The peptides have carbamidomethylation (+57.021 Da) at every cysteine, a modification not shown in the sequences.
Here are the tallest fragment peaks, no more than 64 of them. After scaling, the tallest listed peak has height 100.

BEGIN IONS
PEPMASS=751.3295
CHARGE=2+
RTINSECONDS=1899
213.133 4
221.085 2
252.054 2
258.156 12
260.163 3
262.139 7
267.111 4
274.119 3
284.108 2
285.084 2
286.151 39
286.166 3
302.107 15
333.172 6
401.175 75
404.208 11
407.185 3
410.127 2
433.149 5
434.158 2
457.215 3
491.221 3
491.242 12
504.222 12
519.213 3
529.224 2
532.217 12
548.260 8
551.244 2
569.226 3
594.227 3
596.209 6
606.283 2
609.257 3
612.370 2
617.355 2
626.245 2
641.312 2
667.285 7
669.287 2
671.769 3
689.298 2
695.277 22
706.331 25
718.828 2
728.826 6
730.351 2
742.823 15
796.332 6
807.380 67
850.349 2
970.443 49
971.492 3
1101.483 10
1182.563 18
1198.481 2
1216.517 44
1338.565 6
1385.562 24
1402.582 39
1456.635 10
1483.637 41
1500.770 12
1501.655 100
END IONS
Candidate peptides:
1) VWDMYTNTSAADK, confident
Elemental formula: C65H96N16O23S
Precursor mass error: -7.4 ppm
Matched intensity: 76%
Cleavages seen: 10 of 12
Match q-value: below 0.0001
Observed mass: 1500.644 Da
Assignments:
ion	m/z
a2	258.156
y2	262.139
b2	286.151
y3	333.172
b3	401.175
y4	404.208
internal WDM	433.149
y5	491.242
a4	504.222
b4	532.217
y10++	551.244
internal WDMY	596.209
a5	667.285
y7-NH3	689.298
b5	695.277
y7	706.331
p-NH3++	742.823
b6	796.332
y8	807.380
y9	970.443
y10	1101.483
y11-H2O	1198.481
y11	1216.517
y12-NH3	1385.562
y12	1402.582
p	1501.655

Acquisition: Proteolysis: trypsin.